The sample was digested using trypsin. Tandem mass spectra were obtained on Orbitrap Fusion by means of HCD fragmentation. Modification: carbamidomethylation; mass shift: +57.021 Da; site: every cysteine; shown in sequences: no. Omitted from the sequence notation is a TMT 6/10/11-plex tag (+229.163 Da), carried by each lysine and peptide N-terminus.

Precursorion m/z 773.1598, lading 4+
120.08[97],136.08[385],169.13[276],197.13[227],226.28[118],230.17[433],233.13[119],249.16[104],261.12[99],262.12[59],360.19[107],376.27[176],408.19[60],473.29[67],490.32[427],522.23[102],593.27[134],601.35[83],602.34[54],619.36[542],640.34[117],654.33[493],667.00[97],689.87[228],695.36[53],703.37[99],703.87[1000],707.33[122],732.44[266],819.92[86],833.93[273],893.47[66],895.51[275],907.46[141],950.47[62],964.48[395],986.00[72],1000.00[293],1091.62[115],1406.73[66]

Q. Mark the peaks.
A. 376.27 [y1], 490.32 [y2], 619.36 [y3], 732.44 [y4], 895.51 [y5], 1091.62 [y7], 707.33 [b4], 654.33 [b7^2+], 1406.73 [b8], 703.87 [b8^2+], 833.93 [b10^2+], 907.46 [b11^2+], 964.48 [b12^2+], 1000.00 [b13^2+], 473.29 [y2-NH3], 601.35 [y3-H2O], 602.34 [y3-NH3], 695.36 [b8-NH3^2+], 169.13 [internal VP-CO], 197.13 [internal VP], 233.13 [internal PY-CO], 261.12 [internal PY], 262.12 [internal FN], 360.19 [internal VPY], 408.19 [internal PYF], 522.23 [internal PYFN], 593.27 [internal PYFNA], 120.08 [immonium F], 136.08 [immonium Y], 230.17 [intact tag]

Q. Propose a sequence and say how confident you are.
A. CTTDENKVPYFNAPVYLENK (confident, 99%)

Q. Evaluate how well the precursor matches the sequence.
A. The deviation from the calculated m/z of 773.1610 is -1.5 ppm.